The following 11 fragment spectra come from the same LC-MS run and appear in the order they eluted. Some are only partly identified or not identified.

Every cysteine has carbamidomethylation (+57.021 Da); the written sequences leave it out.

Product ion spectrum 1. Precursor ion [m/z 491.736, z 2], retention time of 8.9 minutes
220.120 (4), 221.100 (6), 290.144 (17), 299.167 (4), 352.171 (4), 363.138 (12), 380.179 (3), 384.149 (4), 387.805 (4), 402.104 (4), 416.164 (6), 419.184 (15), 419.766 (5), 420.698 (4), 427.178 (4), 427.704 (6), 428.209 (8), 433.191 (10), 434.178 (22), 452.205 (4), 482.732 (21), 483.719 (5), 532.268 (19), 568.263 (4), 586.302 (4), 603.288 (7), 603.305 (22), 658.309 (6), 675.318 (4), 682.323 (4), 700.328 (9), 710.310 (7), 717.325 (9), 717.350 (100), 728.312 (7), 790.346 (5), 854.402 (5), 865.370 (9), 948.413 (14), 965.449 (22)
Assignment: QHNALEDR (0.99)
Theoretical neutral mass: 981.4628 Da; Bond coverage: 6 of 7; Specificity: one end was not made by the enzyme; Residues whose order the peaks leave open: D7-R8
Fragment annotation:
220.120 4 none
221.100 6 none
290.144 17 y2+
299.167 4 int(NAL)
352.171 4 a3+
363.138 12 b3-NH3+
380.179 3 none
384.149 4 none
387.805 4 none
402.104 4 none
416.164 6 none
419.184 15 y3+
419.766 5 none
420.698 4 none
427.178 4 none
427.704 6 y7++
428.209 8 int(NALE)
433.191 10 b4-H2O+
434.178 22 b4-NH3+
452.205 4 none
482.732 21 precursor-H2O++
483.719 5 none
532.268 19 y4+
568.263 4 none
586.302 4 none
603.288 7 none
603.305 22 y5+
658.309 6 none
675.318 4 b6-H2O+
682.323 4 none
700.328 9 y6-NH3+
710.310 7 none
717.325 9 none
717.350 100 y6+
728.312 7 none
790.346 5 b7-H2O+
854.402 5 y7+
865.370 9 none
948.413 14 none
965.449 22 none

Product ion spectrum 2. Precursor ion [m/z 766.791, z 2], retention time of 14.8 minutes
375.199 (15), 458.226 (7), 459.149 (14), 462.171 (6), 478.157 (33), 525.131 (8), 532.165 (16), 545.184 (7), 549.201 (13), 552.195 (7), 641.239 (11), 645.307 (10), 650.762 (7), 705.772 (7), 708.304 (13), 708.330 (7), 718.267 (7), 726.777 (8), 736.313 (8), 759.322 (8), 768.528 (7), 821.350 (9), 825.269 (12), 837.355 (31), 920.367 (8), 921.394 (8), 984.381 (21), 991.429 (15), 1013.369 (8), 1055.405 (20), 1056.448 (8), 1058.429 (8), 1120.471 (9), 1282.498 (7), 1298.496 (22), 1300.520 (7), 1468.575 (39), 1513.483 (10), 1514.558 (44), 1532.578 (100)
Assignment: SMNEAM(diox)EWM(ox)NNK (0.25) / SM(diox)NEAMEWM(ox)NNK (0.15) / something unlisted (0.60)
The fragments leave the site open.
Fragment annotation under the best match:
375.199 15 y3+
458.226 7 none
459.149 14 none
462.171 6 b4+
478.157 33 none
525.131 8 none
532.165 16 none
545.184 7 none
549.201 13 none
552.195 7 none
641.239 11 none
645.307 10 none
650.762 7 none
705.772 7 none
708.304 13 y5+
708.330 7 none
718.267 7 none
726.777 8 none
736.313 8 none
759.322 8 none
768.528 7 none
821.350 9 none
825.269 12 b7+
837.355 31 y6+
920.367 8 none
921.394 8 none
984.381 21 none
991.429 15 none
1013.369 8 none
1055.405 20 none
1056.448 8 none
1058.429 8 none
1120.471 9 none
1282.498 7 none
1298.496 22 none
1300.520 7 none
1468.575 39 none
1513.483 10 none
1514.558 44 none
1532.578 100 precursor+

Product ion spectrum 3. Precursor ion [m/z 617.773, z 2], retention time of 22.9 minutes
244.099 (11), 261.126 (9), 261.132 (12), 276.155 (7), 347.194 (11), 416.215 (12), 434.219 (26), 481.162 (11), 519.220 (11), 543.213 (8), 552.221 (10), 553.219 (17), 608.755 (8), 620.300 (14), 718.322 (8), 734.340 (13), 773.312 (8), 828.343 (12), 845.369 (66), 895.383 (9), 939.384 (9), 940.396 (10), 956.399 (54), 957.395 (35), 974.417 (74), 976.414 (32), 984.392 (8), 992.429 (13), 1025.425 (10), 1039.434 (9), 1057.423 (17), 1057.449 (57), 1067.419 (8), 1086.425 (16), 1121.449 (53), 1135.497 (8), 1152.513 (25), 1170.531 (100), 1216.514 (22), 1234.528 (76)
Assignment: not identified

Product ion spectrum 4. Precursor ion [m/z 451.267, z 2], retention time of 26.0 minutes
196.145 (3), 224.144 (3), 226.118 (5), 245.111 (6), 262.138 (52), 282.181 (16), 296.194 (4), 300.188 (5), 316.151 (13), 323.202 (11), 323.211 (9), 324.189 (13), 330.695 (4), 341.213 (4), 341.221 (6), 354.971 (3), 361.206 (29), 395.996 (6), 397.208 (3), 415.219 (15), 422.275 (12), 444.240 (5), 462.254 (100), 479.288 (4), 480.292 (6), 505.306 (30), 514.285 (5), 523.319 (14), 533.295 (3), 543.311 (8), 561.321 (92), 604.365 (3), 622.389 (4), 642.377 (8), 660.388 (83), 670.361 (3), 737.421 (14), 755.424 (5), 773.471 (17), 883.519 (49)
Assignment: QLVVTVDK (0.99)
Theoretical neutral mass: 900.5280 Da; Bond coverage: 7 of 7; Specificity: one end was not made by the enzyme; Residues whose order the peaks leave open: none
Fragment annotation:
196.145 3 none
224.144 3 none
226.118 5 none
245.111 6 y2-NH3+
262.138 52 y2+
282.181 16 int(VVT-H2O)
296.194 4 none
300.188 5 int(VVT)
316.151 13 int(TVD)
323.202 11 b3-H2O+
323.211 9 none
324.189 13 b3-NH3+
330.695 4 y6++
341.213 4 b3+
341.221 6 none
354.971 3 none
361.206 29 y3+
395.996 6 none
397.208 3 none
415.219 15 int(VTVD)
422.275 12 b4-H2O+
444.240 5 y4-H2O+
462.254 100 y4+
479.288 4 none
480.292 6 none
505.306 30 none
514.285 5 none
523.319 14 b5-H2O+
533.295 3 none
543.311 8 y5-H2O+
561.321 92 y5+
604.365 3 none
622.389 4 b6-H2O+
642.377 8 y6-H2O+
660.388 83 y6+
670.361 3 none
737.421 14 b7-H2O+
755.424 5 b7+
773.471 17 y7+
883.519 49 none

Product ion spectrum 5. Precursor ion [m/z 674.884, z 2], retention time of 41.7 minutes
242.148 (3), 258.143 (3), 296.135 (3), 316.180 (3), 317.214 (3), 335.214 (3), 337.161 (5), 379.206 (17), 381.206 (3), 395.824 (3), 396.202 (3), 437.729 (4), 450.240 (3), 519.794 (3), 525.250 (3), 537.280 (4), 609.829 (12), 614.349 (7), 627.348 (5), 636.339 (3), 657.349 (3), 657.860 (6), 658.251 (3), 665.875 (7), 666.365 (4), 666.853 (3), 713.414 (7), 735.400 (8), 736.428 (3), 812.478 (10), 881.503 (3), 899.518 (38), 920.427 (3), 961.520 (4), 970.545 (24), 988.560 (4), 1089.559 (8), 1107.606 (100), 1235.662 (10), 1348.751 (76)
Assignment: IQHASVVD(-h2o)SLGLK (0.65) / IQHASVVDS(-h2o)LGLK (0.20)
The fragments leave the site open.
Fragment annotation under the best match:
242.148 3 b2+
258.143 3 int(ASV)
296.135 3 int(HAS)
316.180 3 none
317.214 3 y3+
335.214 3 none
337.161 5 int(QHA)
379.206 17 b3+
381.206 3 none
395.824 3 none
396.202 3 none
437.729 4 none
450.240 3 b4+
519.794 3 none
525.250 3 none
537.280 4 b5+
609.829 12 y12-NH3++
614.349 7 y6+
627.348 5 none
636.339 3 b6+
657.349 3 none
657.860 6 none
658.251 3 none
665.875 7 precursor-H2O++
666.365 4 precursor-NH3++
666.853 3 none
713.414 7 y7+
735.400 8 b7+
736.428 3 none
812.478 10 y8+
881.503 3 y9-H2O+
899.518 38 y9+
920.427 3 none
961.520 4 none
970.545 24 y10+
988.560 4 none
1089.559 8 b11+
1107.606 100 y11+
1235.662 10 y12+
1348.751 76 precursor+

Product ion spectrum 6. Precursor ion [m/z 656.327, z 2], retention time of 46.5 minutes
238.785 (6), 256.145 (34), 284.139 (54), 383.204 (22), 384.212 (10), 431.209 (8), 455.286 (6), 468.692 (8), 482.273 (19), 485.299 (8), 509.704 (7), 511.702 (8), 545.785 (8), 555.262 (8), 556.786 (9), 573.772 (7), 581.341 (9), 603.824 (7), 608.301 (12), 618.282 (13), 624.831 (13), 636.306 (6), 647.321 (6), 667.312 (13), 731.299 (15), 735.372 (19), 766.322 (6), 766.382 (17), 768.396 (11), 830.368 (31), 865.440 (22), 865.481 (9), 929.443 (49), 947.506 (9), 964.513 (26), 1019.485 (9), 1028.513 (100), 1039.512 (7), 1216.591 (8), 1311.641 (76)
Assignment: PWVVVNGEHM(ox)K (0.95)
Theoretical neutral mass: 1310.6441 Da; Bond coverage: 5 of 10; Specificity: one end was not made by the enzyme; Residues whose order the peaks leave open: P1-W2, N6-E8, H9-K11
Fragment annotation:
238.785 6 none
256.145 34 a2+
284.139 54 b2+
383.204 22 b3+
384.212 10 none
431.209 8 y3+
455.286 6 none
468.692 8 none
482.273 19 b4+
485.299 8 none
509.704 7 none
511.702 8 none
545.785 8 none
555.262 8 none
556.786 9 none
573.772 7 none
581.341 9 b5+
603.824 7 none
608.301 12 none
618.282 13 none
624.831 13 none
636.306 6 none
647.321 6 precursor-H2O++
667.312 13 y6-CH4SO+
731.299 15 y6+
735.372 19 b7-NH3+
766.322 6 none
766.382 17 y7-CH4SO+
768.396 11 none
830.368 31 y7+
865.440 22 none
865.481 9 none
929.443 49 y8+
947.506 9 none
964.513 26 y9-CH4SO+
1019.485 9 none
1028.513 100 y9+
1039.512 7 none
1216.591 8 none
1311.641 76 precursor+

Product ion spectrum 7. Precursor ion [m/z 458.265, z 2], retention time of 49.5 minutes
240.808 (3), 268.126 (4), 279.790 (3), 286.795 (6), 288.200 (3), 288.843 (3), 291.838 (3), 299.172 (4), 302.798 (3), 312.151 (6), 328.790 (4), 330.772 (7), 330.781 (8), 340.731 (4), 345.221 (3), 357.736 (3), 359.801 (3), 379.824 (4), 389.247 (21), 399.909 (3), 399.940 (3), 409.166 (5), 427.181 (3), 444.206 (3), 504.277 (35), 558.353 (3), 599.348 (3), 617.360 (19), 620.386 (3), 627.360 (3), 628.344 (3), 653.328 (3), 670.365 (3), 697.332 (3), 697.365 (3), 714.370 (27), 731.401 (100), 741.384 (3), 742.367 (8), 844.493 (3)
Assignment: ALNLDTLR (0.99)
Theoretical neutral mass: 914.5185 Da; Bond coverage: 6 of 7; Specificity: one end was not made by the enzyme; Residues whose order the peaks leave open: L7-R8
Fragment annotation:
240.808 3 none
268.126 4 none
279.790 3 none
286.795 6 none
288.200 3 y2+
288.843 3 none
291.838 3 none
299.172 4 b3+
302.798 3 none
312.151 6 none
328.790 4 none
330.772 7 none
330.781 8 none
340.731 4 none
345.221 3 none
357.736 3 none
359.801 3 none
379.824 4 none
389.247 21 y3+
399.909 3 none
399.940 3 none
409.166 5 none
427.181 3 none
444.206 3 int(NLDT)
504.277 35 y4+
558.353 3 none
599.348 3 y5-H2O+
617.360 19 y5+
620.386 3 none
627.360 3 none
628.344 3 none
653.328 3 none
670.365 3 none
697.332 3 none
697.365 3 none
714.370 27 y6-NH3+
731.401 100 y6+
741.384 3 none
742.367 8 none
844.493 3 y7+

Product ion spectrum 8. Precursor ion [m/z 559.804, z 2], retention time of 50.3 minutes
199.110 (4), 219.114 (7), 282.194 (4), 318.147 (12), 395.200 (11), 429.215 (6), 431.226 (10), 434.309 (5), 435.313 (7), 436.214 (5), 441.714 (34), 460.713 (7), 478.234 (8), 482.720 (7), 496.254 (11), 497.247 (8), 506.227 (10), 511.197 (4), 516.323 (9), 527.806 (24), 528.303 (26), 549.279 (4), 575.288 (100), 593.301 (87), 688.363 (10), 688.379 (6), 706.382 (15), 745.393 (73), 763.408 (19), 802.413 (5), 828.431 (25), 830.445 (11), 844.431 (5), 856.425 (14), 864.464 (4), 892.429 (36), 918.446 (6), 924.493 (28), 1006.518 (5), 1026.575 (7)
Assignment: no reliable match

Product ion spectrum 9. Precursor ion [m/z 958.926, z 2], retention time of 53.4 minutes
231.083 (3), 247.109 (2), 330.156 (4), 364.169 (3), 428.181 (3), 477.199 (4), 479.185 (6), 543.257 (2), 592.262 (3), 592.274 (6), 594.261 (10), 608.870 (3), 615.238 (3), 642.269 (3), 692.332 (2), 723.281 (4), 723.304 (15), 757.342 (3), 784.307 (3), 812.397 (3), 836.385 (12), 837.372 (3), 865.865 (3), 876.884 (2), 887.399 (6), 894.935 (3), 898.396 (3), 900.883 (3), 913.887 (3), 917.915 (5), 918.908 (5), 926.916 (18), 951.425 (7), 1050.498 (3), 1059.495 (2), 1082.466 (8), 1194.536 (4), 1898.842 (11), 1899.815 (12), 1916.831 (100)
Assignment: MVTM(diox)VEIDQM(ox)VIDGCK (0.25) / M(diox)VTMVEIDQM(ox)VIDGCK (0.15) / something unlisted (0.60)
The fragments leave the site open.
Fragment annotation under the best match:
231.083 3 none
247.109 2 none
330.156 4 none
364.169 3 y3+
428.181 3 none
477.199 4 none
479.185 6 y4+
543.257 2 none
592.262 3 none
592.274 6 y5+
594.261 10 b5+
608.870 3 none
615.238 3 none
642.269 3 none
692.332 2 none
723.281 4 none
723.304 15 b6+
757.342 3 none
784.307 3 none
812.397 3 none
836.385 12 b7+
837.372 3 none
865.865 3 none
876.884 2 none
887.399 6 none
894.935 3 none
898.396 3 none
900.883 3 none
913.887 3 none
917.915 5 none
918.908 5 none
926.916 18 none
951.425 7 b8+
1050.498 3 none
1059.495 2 none
1082.466 8 none
1194.536 4 y10+
1898.842 11 none
1899.815 12 none
1916.831 100 precursor+

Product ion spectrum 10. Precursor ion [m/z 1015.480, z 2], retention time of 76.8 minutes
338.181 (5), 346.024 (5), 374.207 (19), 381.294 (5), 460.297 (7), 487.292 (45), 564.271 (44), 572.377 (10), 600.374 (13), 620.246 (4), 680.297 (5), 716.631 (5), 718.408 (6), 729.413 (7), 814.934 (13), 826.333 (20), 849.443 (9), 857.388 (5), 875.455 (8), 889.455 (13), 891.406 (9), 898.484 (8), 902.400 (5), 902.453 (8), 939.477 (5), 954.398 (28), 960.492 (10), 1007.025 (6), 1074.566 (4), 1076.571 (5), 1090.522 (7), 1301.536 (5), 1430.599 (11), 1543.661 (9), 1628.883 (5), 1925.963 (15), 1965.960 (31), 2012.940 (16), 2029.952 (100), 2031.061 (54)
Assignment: LLM(ox)LIEM(diox)SLQMDPEYR (0.20) / LLM(ox)LIEMSLQM(diox)DPEYR (0.15) / something unlisted (0.65)
The fragments leave the site open.
Fragment annotation under the best match:
338.181 5 y2+
346.024 5 none
374.207 19 b3+
381.294 5 none
460.297 7 none
487.292 45 b4+
564.271 44 y4+
572.377 10 a5+
600.374 13 b5+
620.246 4 none
680.297 5 none
716.631 5 none
718.408 6 none
729.413 7 b6+
814.934 13 none
826.333 20 none
849.443 9 none
857.388 5 none
875.455 8 none
889.455 13 none
891.406 9 none
898.484 8 none
902.400 5 y14++
902.453 8 none
939.477 5 none
954.398 28 none
960.492 10 none
1007.025 6 none
1074.566 4 none
1076.571 5 none
1090.522 7 none
1301.536 5 y10+
1430.599 11 none
1543.661 9 y12+
1628.883 5 none
1925.963 15 none
1965.960 31 none
2012.940 16 none
2029.952 100 precursor+
2031.061 54 none

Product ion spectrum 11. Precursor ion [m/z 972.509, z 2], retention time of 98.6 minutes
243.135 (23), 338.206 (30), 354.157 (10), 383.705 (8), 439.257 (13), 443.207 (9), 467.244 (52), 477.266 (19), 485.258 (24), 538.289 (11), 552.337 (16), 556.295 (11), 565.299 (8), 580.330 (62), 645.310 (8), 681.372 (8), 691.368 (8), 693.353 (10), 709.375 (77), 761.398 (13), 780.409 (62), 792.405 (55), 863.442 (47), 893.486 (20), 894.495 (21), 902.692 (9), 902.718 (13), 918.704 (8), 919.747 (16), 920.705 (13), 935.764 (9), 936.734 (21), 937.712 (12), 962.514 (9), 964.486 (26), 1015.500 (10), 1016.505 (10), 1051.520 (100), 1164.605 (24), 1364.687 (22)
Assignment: ELLELE(-h2o)ALSTAVESTGTAK (0.50) / ELLE(-h2o)LEALSTAVESTGTAK (0.15) / something unlisted (0.35)
The fragments leave the site open.
Fragment annotation under the best match:
243.135 23 b2+
338.206 30 b3-H2O+
354.157 10 none
383.705 8 none
439.257 13 none
443.207 9 none
467.244 52 b4-H2O+
477.266 19 y5+
485.258 24 b4+
538.289 11 none
552.337 16 none
556.295 11 none
565.299 8 none
580.330 62 b5-H2O+
645.310 8 none
681.372 8 none
691.368 8 b6-H2O+
693.353 10 none
709.375 77 b6+
761.398 13 none
780.409 62 b7+
792.405 55 y8+
863.442 47 y9+
893.486 20 b8+
894.495 21 b8+ isotope
902.692 9 none
902.718 13 none
918.704 8 none
919.747 16 none
920.705 13 none
935.764 9 none
936.734 21 none
937.712 12 none
962.514 9 b9-H2O+
964.486 26 y10+
1015.500 10 none
1016.505 10 none
1051.520 100 y11+
1164.605 24 y12+
1364.687 22 none

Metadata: The biological source of the sample is Bos taurus. Recorded for this sample: strain: Holstein (donor dams); material: pooled embryos; setting: developed in vivo; time: 8-12 cell stage. Protease used: trypsin. Data were collected on timsTOF Pro.